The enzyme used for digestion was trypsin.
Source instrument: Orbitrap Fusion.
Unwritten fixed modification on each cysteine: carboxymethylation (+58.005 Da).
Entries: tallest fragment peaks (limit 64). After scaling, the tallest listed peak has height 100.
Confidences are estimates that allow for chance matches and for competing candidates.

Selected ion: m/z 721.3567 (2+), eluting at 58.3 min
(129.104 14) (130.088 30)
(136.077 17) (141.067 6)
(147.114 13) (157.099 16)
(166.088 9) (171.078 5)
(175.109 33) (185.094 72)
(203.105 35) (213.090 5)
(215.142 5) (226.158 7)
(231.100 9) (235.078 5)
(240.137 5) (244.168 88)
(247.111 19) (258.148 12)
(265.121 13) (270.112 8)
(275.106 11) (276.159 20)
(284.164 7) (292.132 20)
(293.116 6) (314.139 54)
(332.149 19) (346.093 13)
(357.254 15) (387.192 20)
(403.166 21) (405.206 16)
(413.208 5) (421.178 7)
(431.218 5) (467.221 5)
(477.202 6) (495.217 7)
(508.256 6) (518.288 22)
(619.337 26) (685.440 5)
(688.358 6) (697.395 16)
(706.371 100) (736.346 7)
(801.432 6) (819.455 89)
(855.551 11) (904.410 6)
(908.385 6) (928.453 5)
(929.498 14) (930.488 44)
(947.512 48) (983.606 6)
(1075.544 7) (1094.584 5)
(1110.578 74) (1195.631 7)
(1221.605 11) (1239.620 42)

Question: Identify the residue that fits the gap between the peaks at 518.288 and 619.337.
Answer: Between the peaks lies a gap of 101.049, matching threonine (T), for which the residue mass is 101.048.

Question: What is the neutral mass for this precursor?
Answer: It comes to 1440.699 Da, via (m/z − 1.00728) × 2.

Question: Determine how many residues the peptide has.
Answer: 12 residues in total.

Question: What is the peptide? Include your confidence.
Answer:
* TTEYQLSTLEEK (very high, 99%)

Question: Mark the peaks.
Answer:
129.104 y(1)-H2O
130.088 y(1)-NH3
136.077 immonium Y
147.114 y(1)
175.109 a(2)
185.094 b(2)-H2O
203.105 b(2)
213.090 internal-TE-H2O
215.142 internal-TL
231.100 internal-TE
258.148 y(2)-H2O
265.121 internal-EY-CO
275.106 internal-EY-H2O
276.159 y(2)
292.132 internal-YQ
293.116 internal-EY
314.139 b(3)-H2O
332.149 b(3)
387.192 y(3)-H2O
403.166 internal-EYQ-H2O
405.206 y(3)
421.178 internal-EYQ
431.218 internal-STLE
467.221 a(4)
477.202 b(4)-H2O
495.217 b(4)
518.288 y(4)
619.337 y(5)
688.358 y(6)-H2O
706.371 y(6)
819.455 y(7)
929.498 y(8)-H2O
930.488 y(8)-NH3
947.512 y(8)
1110.578 y(9)
1221.605 y(10)-H2O
1239.620 y(10)

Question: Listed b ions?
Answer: b2, b3 and b4.

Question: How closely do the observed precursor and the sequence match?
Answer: Using the theoretical m/z of 721.3565, one obtains an error of +0.3 ppm.

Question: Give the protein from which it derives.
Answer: Keratin, type I cytoskeletal 20 (A0A8D1D8N6), residues 386 to 397 (shared; other genes: 2).